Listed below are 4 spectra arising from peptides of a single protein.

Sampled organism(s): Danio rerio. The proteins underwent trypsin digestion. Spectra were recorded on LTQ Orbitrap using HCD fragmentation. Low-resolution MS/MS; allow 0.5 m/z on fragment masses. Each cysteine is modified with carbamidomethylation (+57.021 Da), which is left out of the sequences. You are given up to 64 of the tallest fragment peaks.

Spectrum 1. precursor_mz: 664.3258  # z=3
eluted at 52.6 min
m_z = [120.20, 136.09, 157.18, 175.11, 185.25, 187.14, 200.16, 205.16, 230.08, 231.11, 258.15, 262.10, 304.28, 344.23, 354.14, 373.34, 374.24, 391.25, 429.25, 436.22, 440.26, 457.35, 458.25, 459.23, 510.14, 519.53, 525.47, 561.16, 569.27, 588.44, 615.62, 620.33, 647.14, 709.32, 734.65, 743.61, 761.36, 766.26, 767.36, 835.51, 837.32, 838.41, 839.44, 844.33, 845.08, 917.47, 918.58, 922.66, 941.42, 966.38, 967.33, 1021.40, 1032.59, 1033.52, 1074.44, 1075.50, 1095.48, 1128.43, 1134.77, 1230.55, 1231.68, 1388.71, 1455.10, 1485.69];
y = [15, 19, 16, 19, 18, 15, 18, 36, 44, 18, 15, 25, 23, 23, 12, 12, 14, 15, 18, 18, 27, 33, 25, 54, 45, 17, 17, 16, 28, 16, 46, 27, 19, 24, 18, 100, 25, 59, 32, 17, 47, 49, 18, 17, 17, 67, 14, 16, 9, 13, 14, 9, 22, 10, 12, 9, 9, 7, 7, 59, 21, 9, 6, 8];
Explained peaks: 120.20: F immonium | 187.14: b2-H2O | 205.16: b2 | 262.10: y2 | 304.28: b3 | 374.24: y3-NH3 or b4-NH3 | 391.25: y3 or b4 | 459.23: y8++ | 519.53: y4 | 615.62: y18+++ or y11++ | 620.33: y5 | 743.61: y14++ | 761.36: b8 | 835.51: y16-H2O++ | 844.33: y16++ | 917.47: y8 | 918.58: y8 13C | 922.66: y18++ | 941.42: b10-H2O | 1032.59: y9 | 1033.52: y9 13C | 1074.44: b11 | 1075.50: b11 13C | 1230.55: y11 | 1231.68: y11 13C | 1388.71: y13 | 1485.69: y14
Candidates, best first:
* FGVSDPSAPTDPVTTKEDK - 0.99

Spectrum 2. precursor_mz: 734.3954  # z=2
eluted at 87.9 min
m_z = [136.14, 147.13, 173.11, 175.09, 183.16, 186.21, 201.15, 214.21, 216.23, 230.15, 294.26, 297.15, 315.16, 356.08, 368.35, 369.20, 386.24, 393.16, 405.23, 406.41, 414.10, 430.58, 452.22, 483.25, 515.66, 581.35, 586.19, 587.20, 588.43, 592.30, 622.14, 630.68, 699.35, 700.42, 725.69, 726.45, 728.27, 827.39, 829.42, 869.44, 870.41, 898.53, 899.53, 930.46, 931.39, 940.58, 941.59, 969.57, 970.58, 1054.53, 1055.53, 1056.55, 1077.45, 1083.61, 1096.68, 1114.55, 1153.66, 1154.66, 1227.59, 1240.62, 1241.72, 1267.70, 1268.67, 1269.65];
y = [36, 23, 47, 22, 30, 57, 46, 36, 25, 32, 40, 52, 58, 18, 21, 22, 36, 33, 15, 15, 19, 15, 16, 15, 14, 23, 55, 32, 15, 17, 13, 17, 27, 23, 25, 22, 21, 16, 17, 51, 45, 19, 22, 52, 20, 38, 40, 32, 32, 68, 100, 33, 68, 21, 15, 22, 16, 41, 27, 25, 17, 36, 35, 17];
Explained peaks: 136.14: Y immonium | 147.13: y1 | 173.11: a2 | 183.16: b2-H2O | 201.15: b2 | 294.26: y2 | 297.15: b3-H2O | 315.16: b3 | 386.24: a4 | 405.23: y3-H2O | 414.10: b4 | 581.35: b6-H2O | 586.19: y4 | 699.35: y5 | 725.69: precursor-H2O++ | 869.44: y7 | 940.58: y8 | 1054.53: y9 | 1153.66: y10 | 1267.70: y11 | 1268.67: y11 13C
Candidates, best first:
* VTNVNAGLIYEFK - 0.99

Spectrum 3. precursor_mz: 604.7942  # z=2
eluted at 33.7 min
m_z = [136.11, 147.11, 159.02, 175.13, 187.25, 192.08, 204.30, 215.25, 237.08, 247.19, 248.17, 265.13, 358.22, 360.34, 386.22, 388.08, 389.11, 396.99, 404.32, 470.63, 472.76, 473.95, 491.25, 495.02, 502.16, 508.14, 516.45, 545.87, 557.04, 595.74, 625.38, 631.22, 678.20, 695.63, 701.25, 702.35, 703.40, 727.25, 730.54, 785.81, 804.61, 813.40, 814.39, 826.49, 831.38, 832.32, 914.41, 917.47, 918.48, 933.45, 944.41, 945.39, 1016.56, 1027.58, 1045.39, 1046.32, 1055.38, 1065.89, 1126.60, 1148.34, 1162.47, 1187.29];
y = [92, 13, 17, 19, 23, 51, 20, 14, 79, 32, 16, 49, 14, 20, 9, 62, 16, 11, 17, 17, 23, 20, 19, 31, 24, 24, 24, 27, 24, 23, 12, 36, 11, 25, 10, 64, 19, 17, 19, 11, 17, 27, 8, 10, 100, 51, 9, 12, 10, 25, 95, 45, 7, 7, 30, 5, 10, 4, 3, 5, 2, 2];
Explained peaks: 147.11: y1 | 204.30: y2 | 237.08: a2 | 247.19: b2-H2O | 265.13: b2 | 388.08: y4 | 389.11: y4 13C | 472.76: y9++ | 502.16: y5 | 595.74: precursor-H2O++ | 631.22: y6 | 702.35: y7 | 703.40: y7 13C | 813.40: y8-H2O | 831.38: y8 | 832.32: y8 13C | 944.41: y9 | 945.39: y9 13C | 1027.58: y10-H2O | 1045.39: y10 or b10-NH3
Candidates, best first:
* YTIEAENPSGK - 0.99

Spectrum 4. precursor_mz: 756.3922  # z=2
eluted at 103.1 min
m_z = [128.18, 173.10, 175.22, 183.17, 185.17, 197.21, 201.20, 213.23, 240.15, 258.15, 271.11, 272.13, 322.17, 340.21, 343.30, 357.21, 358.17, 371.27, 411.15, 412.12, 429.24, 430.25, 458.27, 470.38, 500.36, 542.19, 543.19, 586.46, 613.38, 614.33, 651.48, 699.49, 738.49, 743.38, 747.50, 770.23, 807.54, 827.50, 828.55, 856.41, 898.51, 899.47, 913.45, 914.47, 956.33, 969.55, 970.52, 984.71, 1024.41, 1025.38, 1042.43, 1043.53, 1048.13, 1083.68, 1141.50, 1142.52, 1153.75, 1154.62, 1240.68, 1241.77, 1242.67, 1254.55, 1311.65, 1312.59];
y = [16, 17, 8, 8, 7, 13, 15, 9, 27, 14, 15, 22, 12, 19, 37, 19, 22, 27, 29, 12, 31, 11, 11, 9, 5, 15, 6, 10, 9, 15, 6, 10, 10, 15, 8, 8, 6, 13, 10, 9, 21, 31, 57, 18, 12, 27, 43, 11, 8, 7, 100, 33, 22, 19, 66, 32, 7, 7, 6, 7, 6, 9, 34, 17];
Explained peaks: 173.10: a2 | 175.22: y1 | 183.17: b2-H2O | 201.20: b2 | 240.15: b3-H2O | 258.15: b3 | 322.17: y2 | 343.30: a4 | 371.27: b4 | 470.38: b5 | 614.33: y4 | 743.38: y5 | 747.50: precursor-H2O++ | 856.41: y6 | 898.51: b9 | 913.45: y7 | 914.47: y7 13C | 1024.41: y8-H2O | 1042.43: y8 | 1043.53: y8 13C | 1141.50: y9 | 1142.52: y9 13C | 1254.55: y10 | 1311.65: y11 | 1312.59: y11 13C
Candidates, best first:
* VTGLVEGLEYEFR - 0.99

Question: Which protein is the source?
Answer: Titin isoform X1 (ttn.2, A0AC58GHF7).